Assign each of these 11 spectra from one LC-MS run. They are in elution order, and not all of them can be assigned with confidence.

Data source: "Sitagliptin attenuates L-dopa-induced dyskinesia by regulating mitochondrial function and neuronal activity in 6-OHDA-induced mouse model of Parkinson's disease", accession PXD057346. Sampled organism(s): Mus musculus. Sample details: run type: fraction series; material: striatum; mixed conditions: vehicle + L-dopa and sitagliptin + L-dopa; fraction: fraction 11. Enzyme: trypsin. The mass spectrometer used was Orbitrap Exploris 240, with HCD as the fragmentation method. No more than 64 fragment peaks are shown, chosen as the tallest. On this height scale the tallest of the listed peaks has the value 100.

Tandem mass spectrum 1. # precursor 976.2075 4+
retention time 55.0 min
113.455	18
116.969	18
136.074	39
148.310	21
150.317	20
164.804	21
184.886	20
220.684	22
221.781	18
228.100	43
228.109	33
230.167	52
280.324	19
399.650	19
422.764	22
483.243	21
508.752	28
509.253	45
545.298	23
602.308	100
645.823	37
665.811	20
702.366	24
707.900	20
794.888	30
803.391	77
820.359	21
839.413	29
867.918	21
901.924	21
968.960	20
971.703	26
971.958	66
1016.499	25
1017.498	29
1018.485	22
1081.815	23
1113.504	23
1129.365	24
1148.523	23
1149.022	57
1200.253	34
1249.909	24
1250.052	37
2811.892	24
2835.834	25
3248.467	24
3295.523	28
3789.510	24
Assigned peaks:
1016.499: y8+
508.752: y8++
665.811: y11++
901.924: y15++
1148.523: y20++
422.764: b3++
602.308: b6++
645.823: b7++
702.366: b8++
803.391: b10++
1113.504: y9-H2O+
971.703: precursor-NH3++++
136.074: Imm-Y
230.167: tag ion
509.253: y8++ 13C
971.958: precursor-NH3++++ 13C
1017.498: y8+ 13C
1149.022: y20++ 13C
Assignment: [TMT6plex]-K[TMT6plex]QEEDDSLSDAGTYTIETEAQDQEVEEARR at M+1, 90%
PTMs: a TMT 6/10/11-plex tag on the N-terminus and a TMT 6/10/11-plex tag on K1
Molecular formula: C155[13C]8H260N42[15N]2O66
Backbone bonds with an ion: 8 of 29
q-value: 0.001
Measured neutral mass: 3900.801 Da (M+1 peak)

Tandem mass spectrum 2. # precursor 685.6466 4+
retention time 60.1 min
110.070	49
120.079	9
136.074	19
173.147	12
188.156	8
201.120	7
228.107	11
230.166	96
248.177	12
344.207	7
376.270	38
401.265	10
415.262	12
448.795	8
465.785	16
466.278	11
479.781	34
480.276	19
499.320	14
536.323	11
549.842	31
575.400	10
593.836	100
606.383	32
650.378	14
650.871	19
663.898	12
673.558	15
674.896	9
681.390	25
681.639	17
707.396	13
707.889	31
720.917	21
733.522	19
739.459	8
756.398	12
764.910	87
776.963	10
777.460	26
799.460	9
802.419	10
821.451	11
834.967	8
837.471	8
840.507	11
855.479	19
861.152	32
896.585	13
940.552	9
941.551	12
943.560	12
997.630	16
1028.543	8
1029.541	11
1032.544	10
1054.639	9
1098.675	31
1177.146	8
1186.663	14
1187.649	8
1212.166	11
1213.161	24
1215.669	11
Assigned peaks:
376.270: y1+
733.522: y2+
896.585: y3+
448.795: y3++
997.630: y4+
499.320: y4++
1098.675: y5+
549.842: y5++
606.383: y6++
663.898: y7++
720.917: y8++
777.460: y9++
834.967: y10++
799.460: y14+++
344.207: b1+
415.262: b3++
479.781: b4++
536.323: b5++
1186.663: b6+
593.836: b6++
650.378: b7++
707.396: b8++
764.910: b9++
821.451: b10++
940.552: b4-H2O+
756.398: b9-NH3++
681.390: precursor-NH3++++
136.074: Imm-Y
230.166: tag ion
681.639: precursor-NH3++++ 13C
Assignment: [TMT6plex]-NK[TMT6plex]QELDINN[Deamidated]ITTYK[TMT6plex]K[TMT6plex], 90% / [TMT6plex]-NK[TMT6plex]QELDIN[Deamidated]NITTYK[TMT6plex]K[TMT6plex], 10%
PTMs: a TMT 6/10/11-plex tag on the N-terminus, a TMT 6/10/11-plex tag on K2, deamidation on N9, a TMT 6/10/11-plex tag on K14 and a TMT 6/10/11-plex tag on K15
Molecular formula: C111[13C]16H211N25[15N]4O36
Precursor mass error: -15.2 ppm
Backbone bonds with an ion: 13 of 14
Measured neutral mass: 2738.557 Da

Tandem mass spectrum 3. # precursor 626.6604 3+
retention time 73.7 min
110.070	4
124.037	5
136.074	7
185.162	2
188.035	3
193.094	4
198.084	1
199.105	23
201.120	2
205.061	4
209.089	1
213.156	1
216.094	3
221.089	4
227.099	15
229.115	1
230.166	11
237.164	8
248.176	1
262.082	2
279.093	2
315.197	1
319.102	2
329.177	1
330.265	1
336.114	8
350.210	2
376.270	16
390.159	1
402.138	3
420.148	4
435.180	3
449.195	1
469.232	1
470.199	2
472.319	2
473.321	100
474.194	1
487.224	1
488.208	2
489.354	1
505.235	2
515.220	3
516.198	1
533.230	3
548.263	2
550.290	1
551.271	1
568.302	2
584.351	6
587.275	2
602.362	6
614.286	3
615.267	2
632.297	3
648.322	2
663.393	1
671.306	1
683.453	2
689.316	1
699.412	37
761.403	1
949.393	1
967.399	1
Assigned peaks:
376.270: y1+
473.321: y2+
237.164: y2++
602.362: y3+
699.412: y4+
350.210: y4++
205.061: b2+
319.102: b3+
420.148: b4+
533.230: b5+
632.297: b6+
689.316: b7+
967.399: b9+
584.351: y3-H2O+
402.138: b4-H2O+
469.232: b5-CH4SO+
515.220: b5-H2O+
568.302: b6-CH4SO+
614.286: b6-H2O+
615.267: b6-NH3+
671.306: b7-H2O+
949.393: b9-H2O+
505.235: a5+
185.162: int(LV-CO)
193.094: int(GY-CO)
198.084: int(NT-H2O)
199.105: int(PE-CO)
201.120: int(DL-CO)
209.089: int(PE-H2O)
213.156: int(LV)
216.094: int(NT)
221.089: int(GY)
227.099: int(PE)
229.115: int(DL)
262.082: int(M[Oxidation]N)
279.093: int(YD)
329.177: int(NTL)
336.114: int(GYD)
435.180: int(VGYD)
449.195: int(GYDL)
136.074: Imm-Y
230.166: tag ion
Assignment: GM[Oxidation]NTLVGYDLVPEPK[TMT6plex], 99%
PTMs: oxidation on M2 and a TMT 6/10/11-plex tag on K15
Molecular formula: C81[13C]4H137N18[15N]O26S
Precursor mass error: -11.4 ppm
Backbone bonds with an ion: 11 of 14
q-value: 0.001
Measured neutral mass: 1876.959 Da

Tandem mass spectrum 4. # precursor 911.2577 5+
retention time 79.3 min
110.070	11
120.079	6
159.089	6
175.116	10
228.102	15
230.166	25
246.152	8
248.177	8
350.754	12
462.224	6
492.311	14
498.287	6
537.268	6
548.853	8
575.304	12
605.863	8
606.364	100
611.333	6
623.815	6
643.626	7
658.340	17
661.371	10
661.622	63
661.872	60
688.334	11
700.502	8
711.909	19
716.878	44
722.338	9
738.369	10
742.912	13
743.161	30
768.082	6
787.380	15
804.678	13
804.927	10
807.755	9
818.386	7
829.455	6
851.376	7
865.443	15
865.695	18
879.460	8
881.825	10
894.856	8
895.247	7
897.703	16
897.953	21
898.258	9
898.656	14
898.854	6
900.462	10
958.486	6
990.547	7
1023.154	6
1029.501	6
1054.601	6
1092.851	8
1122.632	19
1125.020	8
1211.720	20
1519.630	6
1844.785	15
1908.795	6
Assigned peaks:
175.116: y1+
246.152: y2+
462.224: y4+
575.304: y5+
722.338: y6+
851.376: y7+
1908.795: y16+
700.502: b2+
350.754: b2++
492.311: b5++
548.853: b6++
1211.720: b7+
606.364: b7++
711.909: b9++
881.825: b18+++
658.340: y6-CH4SO+
787.380: y7-CH4SO+
900.462: y8-CH4SO+
1029.501: y9-CH4SO+
1519.630: y13-CH4SO+
1844.785: y16-CH4SO+
898.258: precursor-CH4SO^5
537.268: int(PARPD)
230.166: tag ion
Assignment: [TMT6plex]-LK[TMT6plex]PGEIDPNPETK[TMT6plex]PARPDPIDMDEDELEM[Oxidation]LSEAR at M+1, 85% / something else, 15%
PTMs: a TMT 6/10/11-plex tag on the N-terminus, a TMT 6/10/11-plex tag on K2, a TMT 6/10/11-plex tag on K13 and oxidation on M29
Molecular formula: C187[13C]12H323N46[15N]3O67S2
Backbone bonds with an ion: 12 of 33
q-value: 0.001
Measured neutral mass: 4551.252 Da (M+1 peak)

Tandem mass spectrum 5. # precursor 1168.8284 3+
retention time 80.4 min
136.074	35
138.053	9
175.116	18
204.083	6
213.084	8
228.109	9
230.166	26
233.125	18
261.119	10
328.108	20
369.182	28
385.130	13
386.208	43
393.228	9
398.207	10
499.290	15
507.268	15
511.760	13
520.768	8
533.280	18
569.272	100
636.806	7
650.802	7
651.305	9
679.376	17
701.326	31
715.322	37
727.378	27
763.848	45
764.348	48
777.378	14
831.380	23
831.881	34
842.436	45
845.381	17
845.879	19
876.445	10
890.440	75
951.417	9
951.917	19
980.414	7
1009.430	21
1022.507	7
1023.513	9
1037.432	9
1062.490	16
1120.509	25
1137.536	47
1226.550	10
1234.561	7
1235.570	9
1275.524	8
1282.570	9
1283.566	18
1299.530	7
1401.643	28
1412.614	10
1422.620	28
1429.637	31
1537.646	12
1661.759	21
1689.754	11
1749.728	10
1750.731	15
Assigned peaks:
175.116: y1+
386.208: y3+
499.290: y4+
727.378: y6+
890.440: y7+
1062.490: y9+
1282.570: y11+
393.228: b1+
507.268: b2+
1022.507: b6+
511.760: b6++
1137.536: b7+
569.272: b7++
650.802: b8++
1429.637: b9+
715.322: b9++
763.848: b10++
1689.754: b11+
845.381: b11++
951.417: b13++
1037.432: b15++
369.182: y3-NH3+
1422.620: y13-CH4SO+
1537.646: y14-CH4SO+
1749.728: y16-CH4SO+
777.378: b4-NH3+
876.445: b5-NH3+
1120.509: b7-NH3+
1283.566: b8-NH3+
1412.614: b9-NH3+
1401.643: a9+
1661.759: a11+
213.084: int(PD)
233.125: int(PY-CO)
261.119: int(PY)
328.108: int(PDD)
385.130: int(PDDG)
136.074: Imm-Y
230.166: tag ion
651.305: b8++ 13C
764.348: b10++ 13C
845.879: b11++ 13C
951.917: b13++ 13C
1023.513: b6+ 13C
1750.731: y16-CH4SO+ 13C
Assignment: [TMT6plex]-YNMRVEDYEPYPDDGM[Oxidation]GYGDYPMLPNR at M+2, 99%
PTMs: a TMT 6/10/11-plex tag on the N-terminus and oxidation on M16
Molecular formula: C151[13C]4H221N36[15N]O50S3
Backbone bonds with an ion: 17 of 26
Measured neutral mass: 3503.463 Da (M+2 peak)

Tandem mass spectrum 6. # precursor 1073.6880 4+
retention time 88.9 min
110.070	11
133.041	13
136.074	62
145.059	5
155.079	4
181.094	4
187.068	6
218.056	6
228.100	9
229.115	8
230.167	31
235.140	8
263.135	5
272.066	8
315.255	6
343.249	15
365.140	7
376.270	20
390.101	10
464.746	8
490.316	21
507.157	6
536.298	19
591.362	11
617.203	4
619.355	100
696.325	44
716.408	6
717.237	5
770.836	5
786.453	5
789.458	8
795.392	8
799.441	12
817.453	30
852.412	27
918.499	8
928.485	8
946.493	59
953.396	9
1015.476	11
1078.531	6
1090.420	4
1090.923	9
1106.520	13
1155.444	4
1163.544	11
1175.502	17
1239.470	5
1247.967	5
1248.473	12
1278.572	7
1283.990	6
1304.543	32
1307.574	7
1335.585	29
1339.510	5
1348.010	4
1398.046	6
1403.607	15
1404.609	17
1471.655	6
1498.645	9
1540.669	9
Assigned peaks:
376.270: y1+
536.298: y2+
696.325: y3+
795.392: y4+
852.412: y5+
1015.476: y6+
1175.502: y7+
1304.543: y8+
1403.607: y9+
1540.669: y10+
770.836: y10++
1090.420: y15++
1247.967: y18++
1348.010: y20++
343.249: b1+
490.316: b2+
619.355: b3+
716.408: b4+
817.453: b5+
946.493: b6+
1106.520: b7+
1163.544: b8+
1278.572: b9+
1335.585: b10+
1498.645: b11+
1239.470: y18-NH3++
799.441: b5-H2O+
928.485: b6-H2O+
315.255: a1+
591.362: a3+
789.458: a5+
918.499: a6+
1078.531: a7+
187.068: int(GE)
218.056: int(C[Carbamidomethyl]G)
229.115: int(VE)
235.140: int(YV-CO)
263.135: int(YV)
390.101: int(C[Carbamidomethyl]GN[Deamidated]G)
110.070: Imm-H
133.041: Imm-C(cam)
136.074: Imm-Y
230.167: tag ion
1090.923: y15++ 13C
1248.473: y18++ 13C
1404.609: y9+ 13C
Assignment: [TMT6plex]-LFEPTEC[Carbamidomethyl]GN[Deamidated]GYVEAGEEC[Carbamidomethyl]DC[Carbamidomethyl]GFHVEC[Carbamidomethyl]YGVC[Carbamidomethyl]C[Carbamidomethyl]K[TMT6plex], 90%
PTMs: a TMT 6/10/11-plex tag on the N-terminus, carbamidomethylation on C7, deamidation on N9, carbamidomethylation on C18, carbamidomethylation on C20, carbamidomethylation on C26, carbamidomethylation on C30, carbamidomethylation on C31 and a TMT 6/10/11-plex tag on K32
Molecular formula: C175[13C]8H269N43[15N]2O62S6
Precursor mass error: -13.6 ppm
Backbone bonds with an ion: 24 of 31
Measured neutral mass: 4290.723 Da

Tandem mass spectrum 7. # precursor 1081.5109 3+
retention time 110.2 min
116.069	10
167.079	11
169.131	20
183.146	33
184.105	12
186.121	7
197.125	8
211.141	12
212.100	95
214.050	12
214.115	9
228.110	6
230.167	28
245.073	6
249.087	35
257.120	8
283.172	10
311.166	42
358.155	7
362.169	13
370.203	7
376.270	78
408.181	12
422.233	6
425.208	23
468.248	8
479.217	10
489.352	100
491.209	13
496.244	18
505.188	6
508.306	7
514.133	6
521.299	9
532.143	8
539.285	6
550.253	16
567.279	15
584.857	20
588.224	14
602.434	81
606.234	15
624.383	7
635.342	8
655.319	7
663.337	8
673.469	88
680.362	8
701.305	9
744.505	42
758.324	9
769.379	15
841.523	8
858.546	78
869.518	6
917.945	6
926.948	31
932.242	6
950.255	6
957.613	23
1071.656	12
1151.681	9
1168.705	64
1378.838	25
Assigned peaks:
376.270: y1+
489.352: y2+
602.434: y3+
673.469: y4+
744.505: y5+
858.546: y6+
957.613: y7+
1071.656: y8+
1168.705: y9+
584.857: y9++
1378.838: y11+
249.087: b2+
362.169: b3+
491.209: b4+
606.234: b5+
841.523: y6-NH3+
1151.681: y9-NH3+
588.224: b5-H2O+
655.319: b6-CH4SO+
701.305: b6-H2O+
758.324: b7-H2O+
169.131: int(PV-CO)
183.146: int(PL-CO)
184.105: int(PN-CO)
186.121: int(NV-CO)
197.125: int(PV)
211.141: int(PL)
212.100: int(PN)
214.115: int(NV)
245.073: int(ED)
257.120: int(NAA)
311.166: int(PNV)
358.155: int(LED)
370.203: int(NAAI)
422.233: int(PLPN)
425.208: int(PNVN)
496.244: int(PNVNA)
505.188: int(M[Oxidation]LED)
521.299: int(PLPNV)
567.279: int(PNVNAA)
635.342: int(PLPNVN)
230.167: tag ion
Assignment: TM[Oxidation]LEDLGMDDEGDDDPVPLPNVNAAILK[TMT6plex], 99%
PTMs: oxidation on M2 and a TMT 6/10/11-plex tag on K28
Molecular formula: C135[13C]4H225N32[15N]O51S2
Precursor mass error: -14.3 ppm
Backbone bonds with an ion: 14 of 27
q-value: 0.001
Measured neutral mass: 3241.511 Da

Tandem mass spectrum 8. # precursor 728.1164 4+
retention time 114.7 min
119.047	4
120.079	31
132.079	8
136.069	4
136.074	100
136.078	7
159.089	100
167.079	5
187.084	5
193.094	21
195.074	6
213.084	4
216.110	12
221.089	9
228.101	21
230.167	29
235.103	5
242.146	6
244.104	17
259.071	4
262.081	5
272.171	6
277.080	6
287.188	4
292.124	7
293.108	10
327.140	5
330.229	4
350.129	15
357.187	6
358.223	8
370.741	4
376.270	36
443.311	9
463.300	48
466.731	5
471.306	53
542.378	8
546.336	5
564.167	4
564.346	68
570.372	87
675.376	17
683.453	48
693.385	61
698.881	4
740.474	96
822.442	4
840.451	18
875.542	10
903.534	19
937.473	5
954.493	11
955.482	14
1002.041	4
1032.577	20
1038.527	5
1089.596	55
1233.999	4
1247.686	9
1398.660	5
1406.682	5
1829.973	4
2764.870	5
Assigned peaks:
376.270: y1+
463.300: y2+
564.346: y3+
693.385: y4+
840.451: y5+
955.482: y6+
287.188: b1+
358.223: b2+
471.306: b3+
570.372: b4+
683.453: b5+
740.474: b6+
903.534: b7+
1032.577: b8+
1089.596: b9+
546.336: y3-H2O+
675.376: y4-H2O+
822.442: y5-H2O+
937.473: y6-H2O+
330.229: a2+
443.311: a3+
542.378: a4+
875.542: a7+
193.094: int(GY-CO)
216.110: int(GW-CO)
221.089: int(GY)
242.146: int(LAG)
244.104: int(GW)
292.124: int(YQ)
293.108: int(YE)
350.129: int(GYE)
357.187: int(GWL)
120.079: Imm-F
136.074: Imm-Y
159.089: Imm-W
230.167: tag ion
Assignment: [TMT6plex]-GALVLGYEGWLAGYQM[Oxidation]N[Deamidated]FETSK[TMT6plex], 55% / [TMT6plex]-GALVLGYEGWLAGYQM[Oxidation]NFETSK[TMT6plex] at M+1, 20% / [TMT6plex]-GALVLGYEGWLAGYQ[Deamidated]M[Oxidation]NFETSK[TMT6plex], 15% / something else, 10%
Measured neutral mass: 2908.436 Da

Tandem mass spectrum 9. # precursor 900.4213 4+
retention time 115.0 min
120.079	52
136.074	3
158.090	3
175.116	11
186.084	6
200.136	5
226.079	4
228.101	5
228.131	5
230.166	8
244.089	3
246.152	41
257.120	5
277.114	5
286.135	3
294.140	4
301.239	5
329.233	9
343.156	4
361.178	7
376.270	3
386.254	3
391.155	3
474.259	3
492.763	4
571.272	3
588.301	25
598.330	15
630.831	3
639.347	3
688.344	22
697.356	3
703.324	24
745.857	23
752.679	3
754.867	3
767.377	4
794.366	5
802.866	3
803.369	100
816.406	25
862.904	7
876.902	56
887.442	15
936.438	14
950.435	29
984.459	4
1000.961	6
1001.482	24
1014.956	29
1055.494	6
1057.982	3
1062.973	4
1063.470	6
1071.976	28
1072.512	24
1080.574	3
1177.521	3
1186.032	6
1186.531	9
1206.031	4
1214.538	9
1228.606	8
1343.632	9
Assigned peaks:
175.116: y1+
246.152: y2+
361.178: y3+
474.259: y4+
588.301: y5+
703.324: y6+
816.406: y7+
887.442: y8+
1001.482: y9+
1072.512: y10+
1228.606: y12+
1343.632: y13+
329.233: b1+
386.254: b2+
598.330: b4+
492.763: b7++
630.831: b9++
688.344: b10++
745.857: b11++
803.369: b12++
876.902: b13++
950.435: b14++
1014.956: b15++
1071.976: b16++
1186.032: b18++
1214.538: b19++
158.090: y1-NH3+
571.272: y5-NH3+
984.459: y9-NH3+
1055.494: y10-NH3+
1080.574: b8-NH3+
794.366: b12-H2O++
1062.973: b16-H2O++
1063.470: b16-NH3++
1177.521: b18-NH3++
1206.031: b19-NH3++
301.239: a1+
186.084: int(AN)
200.136: int(NL-CO)
228.131: int(NL)
244.089: int(Q[Deamidated]N)
257.120: int(ANA)
277.114: int(FQ[Deamidated])
286.135: int(LDG)
343.156: int(NLD)
391.155: int(FQ[Deamidated]N)
120.079: Imm-F
136.074: Imm-Y
230.166: tag ion
1186.531: b18++ 13C
Assignment: [TMT6plex]-VGPDTERIYDDDFFQ[Deamidated]NLDGVANALDNIDAR, 65% / [TMT6plex]-VGPDTERIYDDDFFQN[Deamidated]LDGVANALDNIDAR, 35%
Measured neutral mass: 3597.656 Da

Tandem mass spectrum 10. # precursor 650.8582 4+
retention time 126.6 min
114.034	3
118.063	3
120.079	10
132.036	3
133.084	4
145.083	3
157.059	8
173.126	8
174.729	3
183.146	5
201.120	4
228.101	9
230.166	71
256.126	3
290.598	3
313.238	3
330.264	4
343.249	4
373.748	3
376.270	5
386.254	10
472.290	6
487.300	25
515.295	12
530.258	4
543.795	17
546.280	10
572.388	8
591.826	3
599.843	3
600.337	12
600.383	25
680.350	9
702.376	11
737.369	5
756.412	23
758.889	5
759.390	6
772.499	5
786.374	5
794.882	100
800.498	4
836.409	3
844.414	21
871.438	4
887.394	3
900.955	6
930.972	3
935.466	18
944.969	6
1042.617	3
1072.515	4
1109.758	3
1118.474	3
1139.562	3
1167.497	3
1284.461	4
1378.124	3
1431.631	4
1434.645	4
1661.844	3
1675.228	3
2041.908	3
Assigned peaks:
376.270: y1+
487.300: y2+
600.383: y3+
800.498: y5+
343.249: b1+
472.290: b2+
702.376: b4+
543.795: b7++
600.337: b8++
680.350: b9++
737.369: b10++
794.882: b11++
844.414: b12++
900.955: b13++
591.826: b8-NH3++
786.374: b11-NH3++
935.466: b14-H2O++
173.126: int(LS-CO)
201.120: int(LS)
230.166: tag ion
Assignment: [TMT6plex]-IETELRDIC[Carbamidomethyl]NDVLSLLE[Dehydrated]K[TMT6plex], 80% / [TMT6plex]-IETELRDIC[Carbamidomethyl]NDVLS[Dehydrated]LLEK[TMT6plex], 10%
Measured neutral mass: 2599.404 Da

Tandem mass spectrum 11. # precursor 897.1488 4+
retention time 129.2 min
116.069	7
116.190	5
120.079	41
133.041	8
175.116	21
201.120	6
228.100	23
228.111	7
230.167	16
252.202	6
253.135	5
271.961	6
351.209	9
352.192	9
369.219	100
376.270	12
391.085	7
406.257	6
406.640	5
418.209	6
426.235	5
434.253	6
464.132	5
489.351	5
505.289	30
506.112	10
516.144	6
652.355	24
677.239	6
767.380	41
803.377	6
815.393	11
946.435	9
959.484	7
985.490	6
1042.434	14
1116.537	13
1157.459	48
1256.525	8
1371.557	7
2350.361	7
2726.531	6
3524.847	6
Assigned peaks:
175.116: y1+
369.219: y3+
815.393: y7+
946.435: y8+
1116.537: y10+
434.253: b2+
505.289: b3+
652.355: b4+
767.380: b5+
1042.434: b7+
1157.459: b8+
1256.525: b9+
351.209: y3-H2O+
352.192: y3-NH3+
406.257: a2+
391.085: int(DC[Carbamidomethyl]D)
506.112: int(DC[Carbamidomethyl]DD)
120.079: Imm-F
133.041: Imm-C(cam)
230.167: tag ion
Assignment: [TMT6plex]-GFAFDC[Carbamidomethyl]DDVNFTTDNLC[Carbamidomethyl]FVGLMSMIDPPR at M+2, 60% / [TMT6plex]-GFAFDC[Carbamidomethyl]DDVN[Deamidated]FTTDNLC[Carbamidomethyl]FVGLMSMIDPPR at M+1, 25% / something else, 15%
Measured neutral mass: 3584.566 Da (M+2 peak)